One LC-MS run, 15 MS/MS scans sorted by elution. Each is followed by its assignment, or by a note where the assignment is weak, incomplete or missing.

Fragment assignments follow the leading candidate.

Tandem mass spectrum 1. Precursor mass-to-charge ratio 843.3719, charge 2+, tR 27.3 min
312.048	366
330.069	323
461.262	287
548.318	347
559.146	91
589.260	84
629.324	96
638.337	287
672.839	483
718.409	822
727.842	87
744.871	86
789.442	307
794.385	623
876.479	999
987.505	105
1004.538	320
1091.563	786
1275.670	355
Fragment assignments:
876.479 → y9
718.409 → y7
1091.563 → y11
794.385 → parent-H3PO4^2
672.839 → y14-H3PO4^2
1275.670 → y13
1004.538 → y10
789.442 → y8
638.337 → y13^2
987.505 → y10-NH3
629.324 → y13-H2O^2
Best hit: ENS(+79.97)PSSQSAGLSSINK
Certainty: fairly high
Alternative assignments: none

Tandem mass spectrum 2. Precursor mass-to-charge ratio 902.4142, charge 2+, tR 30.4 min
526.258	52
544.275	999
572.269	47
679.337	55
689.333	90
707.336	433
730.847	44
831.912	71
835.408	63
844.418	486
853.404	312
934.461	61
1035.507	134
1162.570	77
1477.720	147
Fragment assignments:
544.275 → y6
707.336 → y7
1035.507 → y10
689.333 → y7-H2O
1162.570 → b11-H3PO4
934.461 → y9
526.258 → y6-H2O
572.269 → b6-H3PO4
Best hit: KTSAS(+79.97)DVTNIYPGDAGK
Certainty: very low
Alternative assignments: KTS(+79.97)ASDVTNIYPGDAGK - very low; KT(+79.97)SASDVTNIYPGDAGK - very low

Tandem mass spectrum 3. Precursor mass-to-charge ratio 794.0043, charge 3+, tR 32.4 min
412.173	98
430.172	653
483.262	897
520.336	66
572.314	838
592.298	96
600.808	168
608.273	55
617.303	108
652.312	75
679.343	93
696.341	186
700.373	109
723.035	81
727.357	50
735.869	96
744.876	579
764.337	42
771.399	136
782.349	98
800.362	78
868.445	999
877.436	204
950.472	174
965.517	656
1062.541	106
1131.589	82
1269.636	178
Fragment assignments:
483.262 → y10^2
572.314 → y6
965.517 → y10
430.172 → b3
700.373 → y7
782.349 → b7-H2O
1131.589 → y12-H3PO4
800.362 → b7
Best hit: EHYPVSSPSS(+79.97)PS(+79.97)PPAQPGGVSR
Certainty: very low
Alternative assignments: EHYPVSSPS(+79.97)S(+79.97)PSPPAQPGGVSR - very low; EHYPVSS(+79.97)PSS(+79.97)PSPPAQPGGVSR - very low; EHYPVSS(+79.97)PSSPS(+79.97)PPAQPGGVSR - very low

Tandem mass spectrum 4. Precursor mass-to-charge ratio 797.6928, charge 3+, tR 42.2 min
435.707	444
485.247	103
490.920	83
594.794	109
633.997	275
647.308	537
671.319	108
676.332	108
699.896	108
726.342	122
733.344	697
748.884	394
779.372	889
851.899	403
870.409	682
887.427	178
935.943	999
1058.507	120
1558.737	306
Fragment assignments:
779.372 → y15^2
733.344 → y7
870.409 → y8
435.707 → y8^2
676.332 → y6
485.247 → y9^2
Best hit: VSPAS(+79.97)PAGSPSADFAVHGESLGDR
Certainty: very low
Alternative assignments: VSPASPAGS(+79.97)PSADFAVHGESLGDR - very low; VS(+79.97)PASPAGSPSADFAVHGESLGDR - very low

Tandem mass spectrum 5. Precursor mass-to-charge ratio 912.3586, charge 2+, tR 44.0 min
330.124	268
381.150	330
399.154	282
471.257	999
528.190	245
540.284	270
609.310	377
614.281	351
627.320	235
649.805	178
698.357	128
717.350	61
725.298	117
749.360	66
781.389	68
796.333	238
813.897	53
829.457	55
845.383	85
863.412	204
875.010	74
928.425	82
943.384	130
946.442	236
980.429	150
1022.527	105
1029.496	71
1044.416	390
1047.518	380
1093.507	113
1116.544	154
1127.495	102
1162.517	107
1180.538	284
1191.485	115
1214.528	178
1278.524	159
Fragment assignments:
1044.416 → y9
1180.538 → y11-H3PO4
399.154 → b4-H2O
540.284 → y5-H3PO4
528.190 → b5-H2O
796.333 → y7
946.442 → y9-H3PO4
627.320 → y6-H3PO4
1278.524 → y11
698.357 → y7-H3PO4
725.298 → y6
1191.485 → y10
1093.507 → y10-H3PO4
Best hit: (+42.01)-AESSESFTM(+15.99)ASS(+79.97)PAQR
Certainty: fairly high
Alternative assignments: none

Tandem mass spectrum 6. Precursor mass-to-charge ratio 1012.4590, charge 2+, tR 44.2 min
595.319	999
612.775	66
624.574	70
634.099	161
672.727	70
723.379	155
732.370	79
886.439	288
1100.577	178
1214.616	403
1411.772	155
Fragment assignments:
595.319 → y5
1214.616 → y10
886.439 → y7
1100.577 → y9
723.379 → y6
Best hit: ASQS(+79.97)AGDINTIYQPPEPR
Certainty: low
Alternative assignments: AS(+79.97)QSAGDINTIYQPPEPR - very low

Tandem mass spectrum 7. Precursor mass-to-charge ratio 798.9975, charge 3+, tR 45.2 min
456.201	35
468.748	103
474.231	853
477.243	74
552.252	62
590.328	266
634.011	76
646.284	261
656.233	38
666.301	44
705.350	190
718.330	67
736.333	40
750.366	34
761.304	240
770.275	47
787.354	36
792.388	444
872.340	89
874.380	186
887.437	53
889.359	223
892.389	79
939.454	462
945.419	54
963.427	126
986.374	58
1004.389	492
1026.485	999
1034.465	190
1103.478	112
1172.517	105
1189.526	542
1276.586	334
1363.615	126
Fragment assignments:
474.231 → y4
1004.389 → y9
646.284 → y6
761.304 → y7
889.359 → y8
1103.478 → y10
872.340 → y8-NH3
986.374 → y9-H2O
Best hit: LT(+79.97)PLPEDNSMNVDQDGDPSDR
Certainty: low
Alternative assignments: LTPLPEDNS(+79.97)MNVDQDGDPSDR - very low

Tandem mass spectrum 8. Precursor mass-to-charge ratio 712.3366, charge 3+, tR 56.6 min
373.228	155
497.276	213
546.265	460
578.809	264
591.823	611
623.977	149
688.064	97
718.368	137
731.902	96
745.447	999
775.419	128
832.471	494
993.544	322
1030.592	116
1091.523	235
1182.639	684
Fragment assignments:
745.447 → y7
832.471 → y8
373.228 → y7^2
1030.592 → y10
Best hit: TATVSS(+79.97)PLTS(+79.97)PTSPSTLSLK
Certainty: very low
Alternative assignments: TATVSSPLT(+79.97)S(+79.97)PTSPSTLSLK - very low; TATVSS(+79.97)PLT(+79.97)SPTSPSTLSLK - very low; TATVS(+79.97)SPLTS(+79.97)PTSPSTLSLK - very low

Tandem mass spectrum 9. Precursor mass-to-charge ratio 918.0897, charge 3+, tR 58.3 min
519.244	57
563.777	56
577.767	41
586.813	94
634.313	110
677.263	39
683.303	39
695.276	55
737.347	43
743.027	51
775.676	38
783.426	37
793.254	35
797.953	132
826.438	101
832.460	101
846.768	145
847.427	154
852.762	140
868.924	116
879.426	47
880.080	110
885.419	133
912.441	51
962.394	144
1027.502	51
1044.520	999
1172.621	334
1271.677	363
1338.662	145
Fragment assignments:
1044.520 → y9
1271.677 → y11
1172.621 → y10
797.953 → y14^2
832.460 → y15-H3PO4^2
586.813 → y10^2
519.244 → y4
695.276 → b7-H3PO4
1027.502 → y9-NH3
793.254 → b7
Best hit: TGS(+79.97)DHTNPTS(+79.97)PLLVKPSDLLEENK
Certainty: low
Alternative assignments: T(+79.97)GSDHTNPTS(+79.97)PLLVKPSDLLEENK - very low; TGSDHT(+79.97)NPTS(+79.97)PLLVKPSDLLEENK - very low

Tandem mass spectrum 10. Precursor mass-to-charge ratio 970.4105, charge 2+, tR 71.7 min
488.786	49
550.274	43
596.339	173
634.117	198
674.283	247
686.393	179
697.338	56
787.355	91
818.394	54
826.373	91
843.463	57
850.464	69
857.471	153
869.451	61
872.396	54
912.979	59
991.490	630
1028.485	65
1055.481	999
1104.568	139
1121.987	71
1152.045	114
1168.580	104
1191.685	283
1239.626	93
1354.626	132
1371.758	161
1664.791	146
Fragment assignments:
1055.481 → y8
991.490 → y8-CH4SO
674.283 → b7-H3PO4
1104.568 → y9-CH4SO
1354.626 → y11
1168.580 → y9
1239.626 → y10
787.355 → b8-H3PO4
826.373 → y6
697.338 → y5
550.274 → y4
Best hit: MLS(+79.97)SSDAITQEFM(+15.99)DLR
Certainty: low
Alternative assignments: MLSSS(+79.97)DAITQEFM(+15.99)DLR - very low; MLSS(+79.97)SDAITQEFM(+15.99)DLR - very low

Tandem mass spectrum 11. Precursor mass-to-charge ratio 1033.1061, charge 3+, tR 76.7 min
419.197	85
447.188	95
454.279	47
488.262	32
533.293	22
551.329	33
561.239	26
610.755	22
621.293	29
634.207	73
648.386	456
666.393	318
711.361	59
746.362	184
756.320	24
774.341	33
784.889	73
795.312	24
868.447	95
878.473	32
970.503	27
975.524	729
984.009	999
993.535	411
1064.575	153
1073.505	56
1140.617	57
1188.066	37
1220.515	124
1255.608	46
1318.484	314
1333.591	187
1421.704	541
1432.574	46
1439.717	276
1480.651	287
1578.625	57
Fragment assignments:
975.524 → y9-H3PO4
1421.704 → y13-H3PO4
648.386 → y6-H3PO4
1318.484 → b11
1480.651 → b13-H3PO4
1333.591 → b12-H3PO4
746.362 → y6
1220.515 → b11-H3PO4
447.188 → int. FPSD
784.889 → y14-H3PO4^2
711.361 → y13-H3PO4^2
1578.625 → b13
1073.505 → y9
454.279 → y4-H3PO4
551.329 → y5-H3PO4
878.473 → y8-H3PO4
488.262 → y9-H3PO4^2
610.755 → b11-H3PO4^2
Best hit: KTS(+79.97)FDQDSDVDIFPSDFPTEPPS(+79.97)LPR
Certainty: very low
Alternative assignments: KTSFDQDS(+79.97)DVDIFPSDFPTEPPS(+79.97)LPR - very low; KT(+79.97)SFDQDSDVDIFPSDFPTEPPS(+79.97)LPR - very low

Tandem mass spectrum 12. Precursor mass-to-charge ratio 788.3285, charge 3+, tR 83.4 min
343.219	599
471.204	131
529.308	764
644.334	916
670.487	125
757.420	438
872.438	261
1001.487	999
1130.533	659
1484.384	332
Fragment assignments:
1001.487 → y9
644.334 → y6
529.308 → y5
1130.533 → y10
757.420 → y7
872.438 → y8
Best hit: (+42.01)-MLTDS(+79.97)GGGGTSFEEDLDSVAPR
Certainty: very low
Alternative assignments: (+42.01)-MLTDSGGGGT(+79.97)SFEEDLDSVAPR - very low; (+42.01)-MLT(+79.97)DSGGGGTSFEEDLDSVAPR - very low; (+42.01)-MLTDSGGGGTS(+79.97)FEEDLDSVAPR - very low

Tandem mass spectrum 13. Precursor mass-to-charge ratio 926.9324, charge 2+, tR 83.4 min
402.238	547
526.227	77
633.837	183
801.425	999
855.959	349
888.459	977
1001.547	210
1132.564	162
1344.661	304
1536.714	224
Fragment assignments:
801.425 → y7
888.459 → y8
1344.661 → y12
1001.547 → y9
Best hit: DILS(+79.97)PDMISPPLGDFR
Certainty: fairly high
Alternative assignments: none

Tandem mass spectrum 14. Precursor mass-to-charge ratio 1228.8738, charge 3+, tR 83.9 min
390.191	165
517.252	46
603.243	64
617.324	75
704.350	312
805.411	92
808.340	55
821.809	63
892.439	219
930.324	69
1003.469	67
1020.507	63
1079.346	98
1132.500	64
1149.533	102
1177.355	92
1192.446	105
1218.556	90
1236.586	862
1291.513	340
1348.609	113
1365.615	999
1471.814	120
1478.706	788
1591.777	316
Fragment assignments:
1365.615 → y12
1236.586 → y11
1478.706 → y13
1291.513 → b12-H2O
1591.777 → y14
704.350 → y6
892.439 → y8
390.191 → y3
1348.609 → y12-NH3
1192.446 → b11-H2O
1149.533 → y10
1079.346 → b10-H2O
805.411 → y7
1218.556 → y11-H2O
617.324 → y5
1003.469 → y9-NH3
603.243 → b6-H2O
1132.500 → y10-NH3
1020.507 → y9
Best hit: EGSAFEDDDMLVSTTTS(+79.97)NLLLESEQSTSNLNEK
Certainty: very low
Alternative assignments: EGS(+79.97)AFEDDDMLVSTTTSNLLLESEQSTSNLNEK - very low; EGSAFEDDDMLVSTT(+79.97)TSNLLLESEQSTSNLNEK - very low; EGSAFEDDDMLVSTTT(+79.97)SNLLLESEQSTSNLNEK - very low

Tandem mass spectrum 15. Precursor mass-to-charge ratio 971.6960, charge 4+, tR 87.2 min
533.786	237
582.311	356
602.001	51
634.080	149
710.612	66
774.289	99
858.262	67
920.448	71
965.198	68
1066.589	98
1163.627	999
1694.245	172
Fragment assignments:
1163.627 → y10
582.311 → y10^2
533.786 → y9^2
774.289 → b7
1066.589 → y9
Best hit: SVNEDDNPPS(+79.97)PIGGDMMDSLISQLQPPPQQQPFPK
Certainty: low
Alternative assignments: SVNEDDNPPSPIGGDMMDSLIS(+79.97)QLQPPPQQQPFPK - very low; SVNEDDNPPSPIGGDMMDS(+79.97)LISQLQPPPQQQPFPK - very low

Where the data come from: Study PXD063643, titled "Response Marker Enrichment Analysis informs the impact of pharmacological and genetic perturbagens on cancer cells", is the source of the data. organism=Homo sapiens. This study builds and validates an enrichment method, Response Marker Enrichment Analysis, for inferring the effects of drugs on cancer cells from proteomics data. In this phosphoproteomics set, three acute myeloid leukaemia cell lines (P31/FUJ, MV4-11, HL-60) were treated with cytarabine for 2, 6 or 24 hours or left as controls, in triplicate, to build compound activity marker signatures. Cells lysed in urea buffer, digested with trypsin beads, desalted on C18 plus carbon tips, phosphopeptides enriched with TiO2; label-free LC-MS/MS on a Q Exactive. The sample: strain: MV4-11; material: acute myeloid leukaemia cell line cells; health: acute myeloid leukaemia; treatment: cytarabine; dose: 2 µM; time: 24 h; extract: phosphopeptide enrichment (TiO2). Proteolysis was carried out with trypsin. Mass spectrometer used: Q Exactive.